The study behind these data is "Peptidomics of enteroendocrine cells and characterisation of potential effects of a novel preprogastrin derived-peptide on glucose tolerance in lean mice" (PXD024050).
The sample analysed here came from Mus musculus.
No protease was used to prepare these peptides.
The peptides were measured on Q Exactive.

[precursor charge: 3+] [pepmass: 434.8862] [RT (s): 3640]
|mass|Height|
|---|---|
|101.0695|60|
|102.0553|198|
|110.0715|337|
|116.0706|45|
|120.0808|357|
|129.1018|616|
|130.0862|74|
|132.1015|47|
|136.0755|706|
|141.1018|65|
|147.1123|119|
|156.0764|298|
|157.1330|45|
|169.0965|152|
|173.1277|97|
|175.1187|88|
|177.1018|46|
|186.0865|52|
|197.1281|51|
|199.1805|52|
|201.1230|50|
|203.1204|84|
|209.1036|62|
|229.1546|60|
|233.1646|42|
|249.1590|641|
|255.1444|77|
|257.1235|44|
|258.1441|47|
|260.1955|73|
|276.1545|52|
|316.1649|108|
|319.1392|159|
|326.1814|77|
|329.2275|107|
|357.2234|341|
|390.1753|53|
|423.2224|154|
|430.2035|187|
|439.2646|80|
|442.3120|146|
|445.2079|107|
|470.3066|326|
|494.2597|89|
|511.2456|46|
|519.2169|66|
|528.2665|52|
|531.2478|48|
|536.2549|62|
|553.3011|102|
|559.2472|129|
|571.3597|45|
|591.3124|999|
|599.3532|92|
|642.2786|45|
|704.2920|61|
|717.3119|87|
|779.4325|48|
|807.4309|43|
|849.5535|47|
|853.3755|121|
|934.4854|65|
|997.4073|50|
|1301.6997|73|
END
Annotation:
156.0764: y1
255.1444: y2
326.1814: y3
439.2646: y4
430.2035: b4
559.2472: b5
717.3119: b7
642.2786: b6-H2O
531.2478: a5
102.0553: imm(E)
110.0715: imm(H)
120.0808: imm(F)
First choice: RASDETGFIAVH
How sure: 0.99
PTMs: none; Chemical formula: C56H87N17O19; Precursor error: +0.3 ppm; Explained intensity: 21%; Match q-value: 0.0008; Source protein: Bifunctional epoxide hydrolase 2 (Ephx2, P34914); Protein positions: 408-419; Organism: Mus musculus